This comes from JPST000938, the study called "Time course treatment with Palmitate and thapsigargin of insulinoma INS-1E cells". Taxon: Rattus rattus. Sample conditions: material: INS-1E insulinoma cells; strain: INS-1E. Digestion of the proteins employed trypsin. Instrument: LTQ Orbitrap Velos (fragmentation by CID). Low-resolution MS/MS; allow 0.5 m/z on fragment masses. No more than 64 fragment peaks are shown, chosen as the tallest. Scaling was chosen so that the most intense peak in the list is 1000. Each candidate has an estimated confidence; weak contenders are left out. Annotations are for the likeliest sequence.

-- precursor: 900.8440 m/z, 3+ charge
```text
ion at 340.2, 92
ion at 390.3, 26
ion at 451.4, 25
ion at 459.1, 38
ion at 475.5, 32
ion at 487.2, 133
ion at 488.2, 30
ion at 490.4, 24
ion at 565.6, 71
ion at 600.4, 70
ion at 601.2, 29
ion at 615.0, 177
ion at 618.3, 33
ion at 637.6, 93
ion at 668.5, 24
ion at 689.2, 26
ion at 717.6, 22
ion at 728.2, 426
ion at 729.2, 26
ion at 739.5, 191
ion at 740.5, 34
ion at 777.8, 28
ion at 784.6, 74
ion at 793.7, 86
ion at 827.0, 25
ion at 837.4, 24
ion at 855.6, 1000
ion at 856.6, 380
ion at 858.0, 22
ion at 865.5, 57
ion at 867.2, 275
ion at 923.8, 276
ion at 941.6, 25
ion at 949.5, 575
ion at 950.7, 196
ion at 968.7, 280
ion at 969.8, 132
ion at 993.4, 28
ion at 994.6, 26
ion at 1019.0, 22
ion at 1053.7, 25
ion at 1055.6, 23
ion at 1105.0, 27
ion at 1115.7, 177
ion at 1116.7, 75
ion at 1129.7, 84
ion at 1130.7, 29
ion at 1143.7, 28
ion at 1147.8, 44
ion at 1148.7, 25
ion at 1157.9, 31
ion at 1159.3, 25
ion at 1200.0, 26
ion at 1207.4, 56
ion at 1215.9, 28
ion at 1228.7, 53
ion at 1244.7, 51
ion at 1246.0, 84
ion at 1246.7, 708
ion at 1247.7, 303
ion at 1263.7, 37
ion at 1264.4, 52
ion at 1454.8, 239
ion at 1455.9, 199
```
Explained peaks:
855.6 → y7
1246.7 → b9
949.5 → b6
728.2 → y12++
856.6 → y7 13C
1247.7 → b9 13C
968.7 → y8
923.8 → b14++
867.2 → b13++
1454.8 → y12
1455.9 → y12 13C
950.7 → b6 13C
739.5 → b4
1115.7 → y9
969.8 → y8 13C
793.7 → b12++
1129.7 → b8-H2O
1116.7 → y9 13C
784.6 → b12-H2O++
1207.4 → b19++
1228.7 → b9-H2O
1244.7 → y10
1147.8 → b8
1263.7 → b20++
1130.7 → b8-H2O 13C
668.5 → b3
Candidates, best first:
#1 [iTRAQ8plex]-EYAAPIPTVPLEFLPEEIVLR, probability 0.90
Elemental formula: C121[13C]7H202N27[15N]O35
Calculated monoisotopic mass: 2699.5093 Da
Precursor error: +0.3 ppm
Protein: RAD54 like 2 (Rad54l2, A0A8I6G3P6)
Location: 134-154
Residues whose order the peaks leave open: E1-A3, P5-I6, P7-T8, P10-L11, P15-V19